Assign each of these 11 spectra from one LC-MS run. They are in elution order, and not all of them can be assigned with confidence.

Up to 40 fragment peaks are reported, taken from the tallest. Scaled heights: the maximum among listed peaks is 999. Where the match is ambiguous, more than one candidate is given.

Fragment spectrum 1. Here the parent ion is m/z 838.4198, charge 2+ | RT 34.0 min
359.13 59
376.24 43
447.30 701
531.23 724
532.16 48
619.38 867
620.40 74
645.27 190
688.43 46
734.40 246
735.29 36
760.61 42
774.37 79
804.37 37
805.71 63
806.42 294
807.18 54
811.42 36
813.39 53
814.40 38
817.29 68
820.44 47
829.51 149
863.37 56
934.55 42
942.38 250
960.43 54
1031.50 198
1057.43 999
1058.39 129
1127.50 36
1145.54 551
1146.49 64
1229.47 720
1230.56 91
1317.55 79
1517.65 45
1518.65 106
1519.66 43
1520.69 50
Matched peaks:
359.13 b1
376.24 y1
447.30 y2
531.23 b3
532.16 b3 isotope
619.38 y4
620.40 y4 isotope
645.27 b4
734.40 y5
735.29 y5 isotope
813.39 b6
829.51 precursor-H2O++
863.37 y6
934.55 y7
942.38 b7
1031.50 y8
1057.43 b8
1058.39 b8 isotope
1127.50 y9-H2O
1145.54 y9
1146.49 y9 isotope
1229.47 b10
1230.56 b10 isotope
1317.55 y11
Candidate: (+229.16)-EGN(+0.98)NPAEN(+0.98)GDAK(+229.16), strong; alternatively (+229.16)-EGNN(+0.98)PAEN(+0.98)GDAK(+229.16), very weak
Positional isomers that this scan does not fully resolve.
Elemental formula: C63[13C]8H112N16[15N]2O28
Intensity explained: 85%
Cleavages seen: 9 of 11
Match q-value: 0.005

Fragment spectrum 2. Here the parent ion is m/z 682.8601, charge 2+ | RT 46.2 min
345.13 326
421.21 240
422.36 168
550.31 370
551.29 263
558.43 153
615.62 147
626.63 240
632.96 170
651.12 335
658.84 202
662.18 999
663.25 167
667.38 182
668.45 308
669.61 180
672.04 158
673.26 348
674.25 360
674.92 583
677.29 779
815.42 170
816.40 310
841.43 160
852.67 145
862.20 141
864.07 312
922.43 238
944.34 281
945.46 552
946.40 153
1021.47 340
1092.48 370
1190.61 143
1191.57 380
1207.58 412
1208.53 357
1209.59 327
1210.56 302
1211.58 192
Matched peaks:
345.13 b1
421.21 y3
550.31 y4
558.43 b3
674.25 precursor-H2O++
815.42 b5
944.34 b6
1190.61 b8
Candidate: (+229.16)-DVNQQ(+0.98)EFVR, weak; alternatively (+229.16)-DVNQ(+0.98)QEFVR, very weak
Positional isomers that this scan does not fully resolve.

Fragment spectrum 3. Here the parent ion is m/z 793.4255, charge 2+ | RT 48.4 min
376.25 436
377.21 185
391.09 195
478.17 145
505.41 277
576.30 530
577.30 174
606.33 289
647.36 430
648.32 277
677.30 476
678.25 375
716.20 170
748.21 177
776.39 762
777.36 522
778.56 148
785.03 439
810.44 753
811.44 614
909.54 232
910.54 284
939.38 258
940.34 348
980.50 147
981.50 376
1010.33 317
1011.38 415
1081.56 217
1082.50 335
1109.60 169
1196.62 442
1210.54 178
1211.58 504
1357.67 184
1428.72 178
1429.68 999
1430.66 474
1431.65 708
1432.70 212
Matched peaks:
376.25 y1
505.41 y2
576.30 y3
577.30 y3 isotope
606.33 b3
647.36 y4
677.30 b4
776.39 b5
810.44 y5
909.54 y6
939.38 b6
980.50 y7
1010.33 b7
1081.56 b8
1109.60 y8
1196.62 y9
1210.54 b9
Candidate: (+229.16)-C(+57.02)SQ(+0.98)AVYAAEK(+229.16), very strong
Elemental formula: C63[13C]8H114N14[15N]2O22S
Intensity explained: 42%
Cleavages seen: 9 of 9
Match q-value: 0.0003

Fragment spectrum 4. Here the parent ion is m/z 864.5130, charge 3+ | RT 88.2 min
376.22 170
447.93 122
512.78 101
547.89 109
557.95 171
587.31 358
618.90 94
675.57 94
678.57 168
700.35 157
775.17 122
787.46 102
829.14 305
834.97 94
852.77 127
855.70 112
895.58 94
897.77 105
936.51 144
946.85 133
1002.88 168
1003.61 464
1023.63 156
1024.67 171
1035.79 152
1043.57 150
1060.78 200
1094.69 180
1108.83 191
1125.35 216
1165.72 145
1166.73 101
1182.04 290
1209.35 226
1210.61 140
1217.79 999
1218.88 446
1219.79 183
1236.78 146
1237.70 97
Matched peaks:
376.22 y1
547.89 y5++
557.95 b8++
587.31 b3
618.90 y7++
675.57 y8++
678.57 b10++
700.35 b4
775.17 y10++
787.46 b5
946.85 y13++
1023.63 y4
1043.57 b7
1060.78 y15++
1094.69 y5
1108.83 b16++
1125.35 y16++
1165.72 y6
1166.73 y6 isotope
1236.78 y7
1237.70 y7 isotope
Candidate: (+229.16)-IEDLSQQAQLAAAE(+14.02)K(+229.16)FK(+229.16), strong
Elemental formula: C108[13C]12H198N25[15N]3O34
Intensity explained: 42%
Cleavages seen: 13 of 16
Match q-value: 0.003

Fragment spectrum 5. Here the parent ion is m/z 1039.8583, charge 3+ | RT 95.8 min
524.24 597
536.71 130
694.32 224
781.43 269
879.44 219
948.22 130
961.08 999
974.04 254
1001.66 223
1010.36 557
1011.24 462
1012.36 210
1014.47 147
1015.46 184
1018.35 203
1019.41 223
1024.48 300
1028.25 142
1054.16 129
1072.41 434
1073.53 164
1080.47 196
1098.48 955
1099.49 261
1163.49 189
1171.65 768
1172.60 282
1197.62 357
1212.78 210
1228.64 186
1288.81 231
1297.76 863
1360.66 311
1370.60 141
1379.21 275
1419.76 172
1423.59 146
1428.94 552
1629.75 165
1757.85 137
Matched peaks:
524.24 y4
694.32 y6
781.43 y7
879.44 b16++ or y8-NH3
961.08 b17++
974.04 y18++
1001.66 b18-H2O++
1010.36 b18++
1014.47 y19-H2O++
1054.16 b19++
1080.47 y10-H2O or y20++
1098.48 y10
1099.49 y10 isotope
1171.65 b10
1172.60 b10 isotope
1197.62 y11
1212.78 b22++
1228.64 b11
1288.81 b24-H2O++
1297.76 b24++
1360.66 y12
1370.60 b25-H2O++ or b25-NH3++
1379.21 b25++
1419.76 b26-H2O++
1428.94 b26++
1629.75 b15
1757.85 b16
Candidate: (+229.16)-GPSGLGFNIVGGTDQQYVSN(+0.98)DSGIYVSR, strong
Elemental formula: C133[13C]4H210N35[15N]O47
Intensity explained: 77%
Cleavages seen: 12 of 27
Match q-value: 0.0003

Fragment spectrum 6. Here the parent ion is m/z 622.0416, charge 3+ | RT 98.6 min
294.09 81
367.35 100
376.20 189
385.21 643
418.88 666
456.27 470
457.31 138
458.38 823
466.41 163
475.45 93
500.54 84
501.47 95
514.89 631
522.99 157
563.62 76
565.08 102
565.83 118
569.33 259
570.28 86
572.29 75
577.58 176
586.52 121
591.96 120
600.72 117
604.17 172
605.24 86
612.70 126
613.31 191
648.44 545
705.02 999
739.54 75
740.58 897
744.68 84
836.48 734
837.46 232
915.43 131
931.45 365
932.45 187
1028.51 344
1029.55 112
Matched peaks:
385.21 y3
418.88 y8++
456.27 y4
457.31 y4 isotope
458.38 b7++
475.45 y9++
514.89 b8++
563.62 b9++
569.33 y5
570.28 y5 isotope
577.58 y11++
591.96 b10++
648.44 b11++
705.02 b12++
739.54 y7
740.58 b13++
836.48 y8
837.46 y8 isotope
915.43 b7
1028.51 b8
1029.55 b8 isotope
Candidate: (+229.16)-AAPLQ(+0.98)GM(+15.99)LPGLLAPLR, moderate; alternatively (+229.16)-AAP(+15.99)LQ(+0.98)GMLPGLLAPLR, very weak
Positional isomers that this scan does not fully resolve.

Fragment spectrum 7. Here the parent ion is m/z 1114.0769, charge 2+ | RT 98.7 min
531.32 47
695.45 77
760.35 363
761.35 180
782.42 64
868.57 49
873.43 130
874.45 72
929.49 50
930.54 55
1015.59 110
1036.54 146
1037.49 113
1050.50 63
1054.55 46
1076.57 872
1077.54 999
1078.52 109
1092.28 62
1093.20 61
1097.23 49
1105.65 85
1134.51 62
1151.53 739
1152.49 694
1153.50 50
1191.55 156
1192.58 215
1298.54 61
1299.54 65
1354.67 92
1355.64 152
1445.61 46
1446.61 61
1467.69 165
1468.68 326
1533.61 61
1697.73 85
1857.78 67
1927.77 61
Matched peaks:
531.32 b3
695.45 y6
760.35 b5
761.35 b5 isotope
782.42 y7
873.43 b6
874.45 b6 isotope
929.49 y8
1036.54 b7
1037.49 b7 isotope
1076.57 y9
1134.51 b8-NH3
1151.53 b8
1191.55 y10
1298.54 b9
1354.67 y11
1445.61 b10
1467.69 y12
Candidate: (+229.16)-ATENDIYN(+0.98)FFSPLNPVR, very strong
Elemental formula: C99[13C]4H152N23[15N]O31
Intensity explained: 49%
Cleavages seen: 8 of 16
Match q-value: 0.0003

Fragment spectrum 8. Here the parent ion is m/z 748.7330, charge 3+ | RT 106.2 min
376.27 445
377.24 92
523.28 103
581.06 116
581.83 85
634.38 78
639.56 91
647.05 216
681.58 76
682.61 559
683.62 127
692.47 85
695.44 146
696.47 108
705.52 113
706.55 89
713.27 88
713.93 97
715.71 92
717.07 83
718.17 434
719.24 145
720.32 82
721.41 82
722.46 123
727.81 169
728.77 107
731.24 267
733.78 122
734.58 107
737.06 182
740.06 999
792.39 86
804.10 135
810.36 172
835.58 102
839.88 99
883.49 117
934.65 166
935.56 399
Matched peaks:
376.27 y1
377.24 y1 isotope
523.28 y2
647.05 b9++
681.58 y10++
682.61 b10++
695.44 y4
718.17 b11++
792.39 y5-H2O
804.10 b13++
810.36 y5
883.49 b6
Candidate: (+229.16)-LNLEAIN(+0.98)YMAADGDFK(+229.16), weak; alternatively (+229.16)-LN(+0.98)LEAINYMAADGDFK(+229.16), very weak
Positional isomers that this scan does not fully resolve.

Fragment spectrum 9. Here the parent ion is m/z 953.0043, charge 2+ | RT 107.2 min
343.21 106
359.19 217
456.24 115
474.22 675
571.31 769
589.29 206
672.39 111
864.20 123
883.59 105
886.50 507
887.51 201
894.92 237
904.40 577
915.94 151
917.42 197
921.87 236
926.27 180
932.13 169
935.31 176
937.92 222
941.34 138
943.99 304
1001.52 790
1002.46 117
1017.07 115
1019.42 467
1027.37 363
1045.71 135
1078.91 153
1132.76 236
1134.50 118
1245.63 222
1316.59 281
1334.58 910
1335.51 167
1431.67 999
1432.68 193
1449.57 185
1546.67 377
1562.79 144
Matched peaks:
343.21 b1
359.19 y3
456.24 b2 or y4-H2O
474.22 y4
571.31 b3
589.29 y5
672.39 b4
886.50 b6
887.51 b6 isotope
904.40 y8
943.99 precursor-H2O++
1001.52 b7
1002.46 b7 isotope
1019.42 y9
1134.50 y10
1245.63 b9
1316.59 b10 or y12-H2O
1334.58 y12
1335.51 y12 isotope
1431.67 b11
1432.68 b11 isotope
1449.57 y13
1546.67 b12
1562.79 y14
Candidate: (+229.16)-LLDTVDDMLAN(+0.98)DIAR, very strong
Elemental formula: C78[13C]4H138N19[15N]O29S
Intensity explained: 75%
Cleavages seen: 11 of 14
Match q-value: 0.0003

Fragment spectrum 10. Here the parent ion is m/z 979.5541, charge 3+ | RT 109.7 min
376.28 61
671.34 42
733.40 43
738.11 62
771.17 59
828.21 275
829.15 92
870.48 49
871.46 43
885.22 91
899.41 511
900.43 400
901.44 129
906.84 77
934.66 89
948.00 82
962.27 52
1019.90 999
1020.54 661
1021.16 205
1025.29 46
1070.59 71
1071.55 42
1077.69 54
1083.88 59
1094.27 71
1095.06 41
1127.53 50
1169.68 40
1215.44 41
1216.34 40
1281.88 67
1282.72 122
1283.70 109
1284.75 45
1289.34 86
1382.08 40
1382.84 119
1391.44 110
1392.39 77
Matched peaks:
671.34 b3
828.21 b10++
870.48 y8
899.41 b5
906.84 y15++
1019.90 y17++
1070.59 y10
1071.55 y10 isotope
1083.88 b15++
1169.68 y11
1215.44 y20++
1282.72 y12
1283.70 y12 isotope
Candidate: (+229.16)-MFYIDPEK(+229.16)GDIVTVVSPALLDR, very strong
Elemental formula: C129[13C]8H220N28[15N]2O38S
Intensity explained: 46%
Cleavages seen: 9 of 21
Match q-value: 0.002

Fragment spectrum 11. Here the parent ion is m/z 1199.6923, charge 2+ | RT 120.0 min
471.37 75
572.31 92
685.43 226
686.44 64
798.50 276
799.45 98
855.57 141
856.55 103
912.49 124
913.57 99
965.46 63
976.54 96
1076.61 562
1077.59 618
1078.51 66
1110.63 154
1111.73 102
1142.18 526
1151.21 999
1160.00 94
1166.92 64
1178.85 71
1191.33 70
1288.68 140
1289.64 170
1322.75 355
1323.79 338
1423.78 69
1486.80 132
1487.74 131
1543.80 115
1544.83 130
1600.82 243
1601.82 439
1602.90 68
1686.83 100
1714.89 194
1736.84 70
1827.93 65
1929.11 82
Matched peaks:
471.37 b2
572.31 b3
685.43 b4
686.44 b4 isotope
798.50 b5
799.45 b5 isotope
855.57 b6
912.49 b7
1076.61 y10
1110.63 b9
1111.73 b9 isotope
1288.68 y12
1322.75 b11
1323.79 b11 isotope
1423.78 b12
1486.80 y14
1487.74 y14 isotope
1543.80 y15
1544.83 y15 isotope
1600.82 y16
Candidate: (+229.16)-QLTLLGGPTPN(+0.98)TGAALEFVLR, very strong
Elemental formula: C106[13C]4H181N26[15N]O32
Intensity explained: 47%
Cleavages seen: 9 of 20
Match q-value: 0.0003

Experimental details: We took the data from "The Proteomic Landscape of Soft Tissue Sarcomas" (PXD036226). Sampled organism(s): Homo sapiens. Proteomic profiling of formalin-fixed paraffin-embedded tumour specimens from 321 soft tissue sarcoma patients across 11 histological subtypes, to find molecular subgroups and prognostic signatures. Samples were multiplexed with TMT 11-plex alongside a pooled reference channel and fractionated, so each run holds a mix of patients. Recorded for this sample: material: formalin-fixed paraffin-embedded tumour tissue; clinical group: soft tissue sarcoma; mixed: 10 sarcoma patient samples plus pooled reference; fraction: high-pH fraction 05. Enzymatic digestion was performed using trypsin. MS2 spectra: CID, acquired on Orbitrap Fusion Lumos. MS2 resolution: low (0.5 m/z tolerance).